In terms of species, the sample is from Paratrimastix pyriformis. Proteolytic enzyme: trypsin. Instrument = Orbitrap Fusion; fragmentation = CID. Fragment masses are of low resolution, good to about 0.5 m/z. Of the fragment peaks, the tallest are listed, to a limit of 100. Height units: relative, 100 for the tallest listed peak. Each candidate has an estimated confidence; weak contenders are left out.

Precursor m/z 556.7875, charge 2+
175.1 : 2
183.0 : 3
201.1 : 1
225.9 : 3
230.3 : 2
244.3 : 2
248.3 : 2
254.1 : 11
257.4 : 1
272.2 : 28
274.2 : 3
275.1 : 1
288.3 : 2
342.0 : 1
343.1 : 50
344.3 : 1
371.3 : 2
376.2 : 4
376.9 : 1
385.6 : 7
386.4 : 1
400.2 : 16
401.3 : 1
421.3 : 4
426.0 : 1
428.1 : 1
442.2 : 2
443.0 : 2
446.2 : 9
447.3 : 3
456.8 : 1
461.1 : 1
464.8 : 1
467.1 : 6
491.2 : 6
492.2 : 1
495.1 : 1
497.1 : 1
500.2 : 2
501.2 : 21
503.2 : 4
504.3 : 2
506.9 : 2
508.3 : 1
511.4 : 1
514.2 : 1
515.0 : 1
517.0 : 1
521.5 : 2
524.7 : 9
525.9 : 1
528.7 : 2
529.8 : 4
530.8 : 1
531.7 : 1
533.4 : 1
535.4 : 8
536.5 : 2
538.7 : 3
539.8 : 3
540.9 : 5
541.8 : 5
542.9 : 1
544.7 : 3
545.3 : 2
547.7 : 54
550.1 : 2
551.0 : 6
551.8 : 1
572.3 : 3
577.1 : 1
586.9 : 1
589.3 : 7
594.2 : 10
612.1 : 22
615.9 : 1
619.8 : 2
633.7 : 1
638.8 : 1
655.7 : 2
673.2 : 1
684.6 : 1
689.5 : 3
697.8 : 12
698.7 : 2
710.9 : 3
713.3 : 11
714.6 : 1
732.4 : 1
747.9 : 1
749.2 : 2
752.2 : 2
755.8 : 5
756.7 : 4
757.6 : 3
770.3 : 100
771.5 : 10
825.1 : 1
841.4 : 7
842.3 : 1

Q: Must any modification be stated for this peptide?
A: Yes. The peptide carries the following: acetylation on the N-terminus.

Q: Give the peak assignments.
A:
400.2 → y_3
501.2 → y_4
572.3 → y_5
770.3 → y_7
385.6 → y_7++
841.4 → y_8
500.2 → y_10++
272.2 → b_3
343.1 → b_4
713.3 → b_8
752.2 → y_7-H2O
183.0 → b_2-H2O
254.1 → b_3-H2O
594.2 → b_7-H2O
547.7 → p-H2O++
401.3 → y_3 13C
771.5 → y_7 13C
842.3 → y_8 13C

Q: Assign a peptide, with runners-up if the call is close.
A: [Acetyl]-ASAAPTATPQR (99%)

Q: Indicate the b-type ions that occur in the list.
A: b3, b4 and b8.

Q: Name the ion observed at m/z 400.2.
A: The peak at m/z 400.2 is assigned to y_3, which represents the last 3 residues (PQR), charge 1+.

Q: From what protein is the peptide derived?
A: GDP-L-fucose synthase (PAPYR_10347, A0ABQ8U7X3), residues 2 to 12.

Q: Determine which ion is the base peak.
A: At m/z 770.3: y_7, corresponding to the last 7 residues (PTATPQR), charge 1+.